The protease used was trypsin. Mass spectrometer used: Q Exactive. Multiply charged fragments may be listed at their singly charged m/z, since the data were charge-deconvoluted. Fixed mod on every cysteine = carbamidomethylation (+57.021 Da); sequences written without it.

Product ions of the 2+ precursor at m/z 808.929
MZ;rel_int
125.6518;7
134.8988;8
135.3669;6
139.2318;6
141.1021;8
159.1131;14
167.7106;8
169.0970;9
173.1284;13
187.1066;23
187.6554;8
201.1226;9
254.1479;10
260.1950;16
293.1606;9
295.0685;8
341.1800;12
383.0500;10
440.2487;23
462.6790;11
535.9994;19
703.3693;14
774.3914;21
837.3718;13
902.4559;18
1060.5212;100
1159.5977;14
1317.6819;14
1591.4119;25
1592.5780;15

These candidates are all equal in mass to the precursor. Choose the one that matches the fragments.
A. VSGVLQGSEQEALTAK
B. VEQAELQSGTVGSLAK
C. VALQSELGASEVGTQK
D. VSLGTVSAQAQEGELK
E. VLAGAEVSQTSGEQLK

D

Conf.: high
Fragment ions: a2+ (159.11); b2-H2O+ (169.10); int(SL-CO) (173.13); b2+ (187.11); int(SL) (201.12); y2+ (260.20); b5-H2O+ (440.25); y6+ (703.37); y7+ (774.39); y8+ (902.46); y10+ (1060.52); y11+ (1159.60); y13+ (1317.68)